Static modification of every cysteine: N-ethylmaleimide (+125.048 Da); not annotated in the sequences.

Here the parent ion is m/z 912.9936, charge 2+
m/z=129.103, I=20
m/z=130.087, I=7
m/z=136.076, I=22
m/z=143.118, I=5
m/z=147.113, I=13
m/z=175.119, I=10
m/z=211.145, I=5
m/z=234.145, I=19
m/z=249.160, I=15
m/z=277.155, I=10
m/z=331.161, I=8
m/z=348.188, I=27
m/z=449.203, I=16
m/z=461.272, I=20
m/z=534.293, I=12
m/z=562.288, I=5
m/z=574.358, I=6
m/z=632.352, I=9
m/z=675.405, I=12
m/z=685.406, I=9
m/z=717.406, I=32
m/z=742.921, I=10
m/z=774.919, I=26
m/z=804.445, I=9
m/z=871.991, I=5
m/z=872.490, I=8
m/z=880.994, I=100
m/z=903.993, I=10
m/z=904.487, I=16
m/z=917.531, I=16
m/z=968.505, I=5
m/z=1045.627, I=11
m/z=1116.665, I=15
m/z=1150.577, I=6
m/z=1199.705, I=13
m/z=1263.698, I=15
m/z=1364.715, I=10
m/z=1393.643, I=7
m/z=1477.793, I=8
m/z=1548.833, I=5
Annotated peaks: 129.10 -> y1-H2O, 130.09 -> y1-NH3, 136.08 -> immonium Y, 147.11 -> y1, 234.15 -> y2, 249.16 -> a2, 277.16 -> b2, 331.16 -> y3-NH3, 348.19 -> y3, 449.20 -> b4, 461.27 -> y4, 534.29 -> a5, 562.29 -> b5, 574.36 -> y5, 632.35 -> y11++, 675.41 -> y6, 685.41 -> y13-CH4SO++, 717.41 -> y13++, 742.92 -> y14-CH4SO++, 774.92 -> y14++, 804.45 -> y7, 880.99 -> prec-CH4SO++, 903.99 -> prec-H2O++, 904.49 -> prec-NH3++, 917.53 -> y8, 1045.63 -> y9, 1116.67 -> y10, 1150.58 -> b10, 1199.71 -> y11-CH4SO, 1263.70 -> y11, 1364.72 -> b12, 1477.79 -> b13, 1548.83 -> y14
Proposed sequence: YLDGIM(ox)AKLETILNSK
Match confidence: 0.99
Close rivals: none
Modifications: oxidation on M6
Elemental formula: C81H137N19O26S
Explained intensity: 92%
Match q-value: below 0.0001
From protein: FI07923p (Karybeta3, Q9VN44)
Observed mass: 1823.973 Da
Order taken from the database: Y1-L2

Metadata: Taxon: Drosophila melanogaster. Conditions of this sample: strain: S2R+; material: cells; genotype: control knockdown (lacZ dsRNA). Peptides were produced with trypsin as the protease. The measurements used Q Exactive Plus as the mass spectrometer and HCD for fragmentation.